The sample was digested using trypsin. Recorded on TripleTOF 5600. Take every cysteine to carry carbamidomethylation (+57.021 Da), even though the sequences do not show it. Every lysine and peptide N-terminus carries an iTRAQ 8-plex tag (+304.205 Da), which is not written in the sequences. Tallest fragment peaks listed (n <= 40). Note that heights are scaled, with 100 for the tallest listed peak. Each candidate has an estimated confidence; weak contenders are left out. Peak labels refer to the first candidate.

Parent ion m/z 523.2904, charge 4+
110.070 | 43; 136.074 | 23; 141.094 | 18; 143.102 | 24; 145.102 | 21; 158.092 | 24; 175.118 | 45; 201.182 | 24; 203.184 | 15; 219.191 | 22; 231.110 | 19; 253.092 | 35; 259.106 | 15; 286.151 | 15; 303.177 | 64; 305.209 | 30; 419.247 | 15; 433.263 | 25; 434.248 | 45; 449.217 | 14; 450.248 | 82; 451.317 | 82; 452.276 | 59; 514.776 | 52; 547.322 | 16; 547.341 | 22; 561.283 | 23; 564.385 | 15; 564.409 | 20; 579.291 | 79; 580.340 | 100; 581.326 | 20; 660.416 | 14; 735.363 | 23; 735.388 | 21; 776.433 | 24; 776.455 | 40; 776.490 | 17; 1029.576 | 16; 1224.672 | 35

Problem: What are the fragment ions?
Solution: 175.118 (y1); 303.177 (y3); 450.248 (y4); 579.291 (y5); 735.388 (y7); 452.276 (b1); 580.340 (b2); 776.455 (b4); 514.776 (b6++); 158.092 (y1-NH3); 286.151 (y3-NH3); 561.283 (y5-H2O); 1224.672 (b8-H2O); 253.092 (HD internal); 449.217 (PVHD internal); 110.070 (imm H)

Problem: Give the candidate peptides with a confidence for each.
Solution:
  FQPVHDLTIGVEFGAR | confident, 99%

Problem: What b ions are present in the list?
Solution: b1, b2, b4 and b6.

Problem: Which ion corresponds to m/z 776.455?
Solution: That peak, m/z 776.455, is b4: the first 4 residues (FQPV), charge 1+.

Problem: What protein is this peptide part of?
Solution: RAB2B, member RAS oncogene family (RAB2B, A0ABI7XNP4), residues 24 to 39 (not unique: other genes encoding it, 1).